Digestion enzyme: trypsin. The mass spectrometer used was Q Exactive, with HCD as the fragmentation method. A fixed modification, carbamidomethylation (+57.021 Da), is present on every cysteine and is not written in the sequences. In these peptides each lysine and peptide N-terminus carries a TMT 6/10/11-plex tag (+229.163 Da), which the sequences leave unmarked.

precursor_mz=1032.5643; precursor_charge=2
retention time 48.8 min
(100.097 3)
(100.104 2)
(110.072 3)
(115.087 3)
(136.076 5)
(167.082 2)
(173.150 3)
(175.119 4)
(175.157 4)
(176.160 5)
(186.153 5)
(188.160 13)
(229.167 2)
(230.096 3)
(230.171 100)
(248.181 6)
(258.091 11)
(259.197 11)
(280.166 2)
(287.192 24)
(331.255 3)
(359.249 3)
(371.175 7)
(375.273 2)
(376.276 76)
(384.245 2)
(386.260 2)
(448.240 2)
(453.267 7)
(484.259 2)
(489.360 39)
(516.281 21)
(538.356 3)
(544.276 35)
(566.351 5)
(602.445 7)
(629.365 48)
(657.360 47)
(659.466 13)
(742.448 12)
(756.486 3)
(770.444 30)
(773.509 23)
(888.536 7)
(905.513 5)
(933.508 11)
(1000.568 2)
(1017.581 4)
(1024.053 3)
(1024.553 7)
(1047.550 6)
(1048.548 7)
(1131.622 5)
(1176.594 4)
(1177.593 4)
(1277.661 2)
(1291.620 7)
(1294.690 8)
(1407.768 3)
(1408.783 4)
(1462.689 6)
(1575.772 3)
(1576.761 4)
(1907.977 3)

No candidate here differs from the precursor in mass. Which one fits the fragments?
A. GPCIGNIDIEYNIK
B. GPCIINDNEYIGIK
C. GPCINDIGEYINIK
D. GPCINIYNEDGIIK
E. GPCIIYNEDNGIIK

Pick E, GPCIIYNEDNGIIK. Series b and y, matched ions: 8 for A, 11 for B, 8 for C, 13 for D and 21 for E.

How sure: 99%
Assignments: {"imm(Y)": 136.076, "int PC-28": 230.096, "cleaved tag": 230.171, "int PC": 258.091, "a1": 259.197, "b1": 287.192, "y1-17": 359.249, "int PCI": 371.175, "y1": 376.276, "b2": 384.245, "int PCII": 484.259, "y2": 489.360, "a3": 516.281, "b3": 544.276, "y3": 602.445, "a4": 629.365, "b4": 657.360, "y4": 659.466, "a5": 742.448, "y5-17": 756.486, "b5": 770.444, "y5": 773.509, "y6": 888.536, "a6": 905.513, "b6": 933.508, "y7": 1017.581, "precursor-17^2+": 1024.053, "b7": 1047.550, "b7 isotope": 1048.548, "y8": 1131.622, "b8": 1176.594, "b8 isotope": 1177.593, "y9-17": 1277.661, "b9": 1291.620, "y9": 1294.690, "y10": 1407.768, "y10 isotope": 1408.783, "b11": 1462.689, "b12": 1575.772}